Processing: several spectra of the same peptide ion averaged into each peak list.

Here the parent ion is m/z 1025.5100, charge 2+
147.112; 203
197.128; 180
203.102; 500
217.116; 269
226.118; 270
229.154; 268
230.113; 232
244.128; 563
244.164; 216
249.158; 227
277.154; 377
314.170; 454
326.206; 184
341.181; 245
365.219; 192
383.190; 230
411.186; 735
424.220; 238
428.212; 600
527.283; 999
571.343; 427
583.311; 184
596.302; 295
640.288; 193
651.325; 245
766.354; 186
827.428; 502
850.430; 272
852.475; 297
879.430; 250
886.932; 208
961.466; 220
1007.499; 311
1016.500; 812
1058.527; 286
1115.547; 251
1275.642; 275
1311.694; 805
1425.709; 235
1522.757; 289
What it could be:
  YLFAEN[Deamidated]PVVHLDTATSGSK, probability 99%
Elemental formula: C92H140N22O31; Monoisotopic mass: 2049.0055 Da; Intensity explained: 28%; Backbone bonds with an ion: 9 of 18; Protein match: Exu regulon transcriptional regulator (exuR, P0ACL2); Residues: 240-258
Fragment assignments:
* 147.112 = y1
* 651.325 = y7
* 766.354 = y8
* 879.430 = y9
* 1016.500 = y10
* 1115.547 = y11
* 1311.694 = y13
* 277.154 = b2
* 424.220 = b3
* 217.116 = y2-NH3
* 249.158 = a2

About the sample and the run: Species: Escherichia coli. The spectra were recorded with HCD fragmentation.